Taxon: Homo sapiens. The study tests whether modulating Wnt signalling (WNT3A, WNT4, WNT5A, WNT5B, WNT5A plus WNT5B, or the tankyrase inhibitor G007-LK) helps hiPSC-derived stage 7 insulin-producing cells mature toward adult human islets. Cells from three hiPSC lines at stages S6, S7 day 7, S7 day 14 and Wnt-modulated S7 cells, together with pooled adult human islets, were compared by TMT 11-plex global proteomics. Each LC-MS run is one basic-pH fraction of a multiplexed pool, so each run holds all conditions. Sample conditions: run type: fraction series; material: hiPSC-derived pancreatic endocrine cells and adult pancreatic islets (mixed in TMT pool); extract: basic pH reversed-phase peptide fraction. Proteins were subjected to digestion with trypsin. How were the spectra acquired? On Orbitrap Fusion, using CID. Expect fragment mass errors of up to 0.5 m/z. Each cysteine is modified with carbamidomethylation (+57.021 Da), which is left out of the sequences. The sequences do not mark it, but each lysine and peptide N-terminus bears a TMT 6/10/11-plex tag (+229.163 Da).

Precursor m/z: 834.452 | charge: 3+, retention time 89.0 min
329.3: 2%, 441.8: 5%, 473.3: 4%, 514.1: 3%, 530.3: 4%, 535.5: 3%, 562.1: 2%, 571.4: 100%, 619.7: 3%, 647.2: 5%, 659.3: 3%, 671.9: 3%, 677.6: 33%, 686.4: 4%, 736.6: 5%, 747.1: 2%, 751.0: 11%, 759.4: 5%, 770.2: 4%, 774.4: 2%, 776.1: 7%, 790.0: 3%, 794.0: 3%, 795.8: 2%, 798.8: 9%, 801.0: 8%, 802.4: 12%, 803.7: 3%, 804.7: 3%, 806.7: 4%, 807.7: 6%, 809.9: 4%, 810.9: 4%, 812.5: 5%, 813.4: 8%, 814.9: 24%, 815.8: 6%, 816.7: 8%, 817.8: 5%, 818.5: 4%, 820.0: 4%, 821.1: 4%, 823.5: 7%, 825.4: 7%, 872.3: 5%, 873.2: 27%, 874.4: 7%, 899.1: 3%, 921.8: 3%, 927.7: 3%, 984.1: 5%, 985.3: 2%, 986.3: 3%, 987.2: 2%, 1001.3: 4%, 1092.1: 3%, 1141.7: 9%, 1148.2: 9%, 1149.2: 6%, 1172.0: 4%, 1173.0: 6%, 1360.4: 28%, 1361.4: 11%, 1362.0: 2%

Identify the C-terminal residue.
Arginine, i.e. R.

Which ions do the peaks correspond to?
y7 647.2, y8 776.1, y9 873.2, y10 1001.3, y11 1148.2, y13 1360.4, b2 686.4, b7 1141.7, b7++ 571.4, b9++ 677.6, b10++ 751.0, b11++ 814.9, b17++ 1092.1, y11 13C 1149.2, y13 13C 1361.4

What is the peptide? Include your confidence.
- VKPVGSDPDFQPELSGAGSR (0.99)

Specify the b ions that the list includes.
b2, b7, b9, b10, b11 and b17.